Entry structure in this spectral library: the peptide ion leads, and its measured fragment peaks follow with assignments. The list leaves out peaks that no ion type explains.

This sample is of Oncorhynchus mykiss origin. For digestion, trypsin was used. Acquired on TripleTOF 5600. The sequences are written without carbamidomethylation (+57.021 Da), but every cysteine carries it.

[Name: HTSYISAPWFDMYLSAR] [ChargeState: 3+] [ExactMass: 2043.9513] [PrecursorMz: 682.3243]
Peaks
201.1212 ... 562 = internal-IS
239.1167 ... 1963 = b2
256.1455 ... 2830 = internal-PW-CO
284.1400 ... 2810 = internal-PW
316.1594 ... 701 = y3-NH3
333.1943 ... 1846 = y3
336.1643 ... 978 = b6-H2O^2
410.1366 ... 832 = internal-DMY
446.2721 ... 1625 = y4
461.2141 ... 840 = a4
471.2038 ... 846 = b4-H2O
489.2173 ... 2634 = b4
546.2311 ... 2386 = internal-PWFD
602.2918 ... 1644 = b5
609.3289 ... 6001 = y5
653.3038 ... 846 = b11^2
671.3198 ... 3225 = b6-H2O
689.3159 ... 1987 = b6
740.3763 ... 3516 = y6
742.3531 ... 5000 = b7-H2O
760.3661 ... 3311 = b7
855.3955 ... 10000 = y7
1002.4704 ... 9053 = y8
1043.4916 ... 1532 = b9
1188.5511 ... 3079 = y9
1285.6067 ... 1700 = y10
1436.6218 ... 1387 = b12
//
P(correct): 99%

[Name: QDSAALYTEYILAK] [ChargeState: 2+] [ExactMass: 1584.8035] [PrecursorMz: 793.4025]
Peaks
200.1398 ... 10000 = y2-H2O
218.1509 ... 3147 = y2
227.0676 ... 2258 = b2-NH3
331.1307 ... 2255 = b3
331.2331 ... 4089 = y3
456.1714 ... 2722 = b5-NH3
607.3778 ... 1808 = y5
736.4312 ... 3147 = y6
837.4681 ... 1388 = y7
961.4175 ... 1786 = b9-H2O
1000.5217 ... 9043 = y8
1237.5723 ... 1339 = b11-H2O
1255.6740 ... 1339 = y11
//
P(correct): 90%

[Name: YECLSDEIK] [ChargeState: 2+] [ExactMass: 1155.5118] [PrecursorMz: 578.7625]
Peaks
260.1947 ... 1075 = y2
265.1198 ... 7041 = a2
274.1240 ... 1593 = internal-CL
293.1142 ... 3506 = b2
453.1460 ... 1063 = b3
476.1837 ... 797 = internal-CLSD
504.2620 ... 1063 = y4
591.3085 ... 4353 = y5
704.3865 ... 4556 = y6
846.4142 ... 1873 = y7-H2O
847.3910 ... 1593 = y7-NH3
864.4175 ... 10000 = y7
993.4395 ... 1620 = y8
//
P(correct): 99%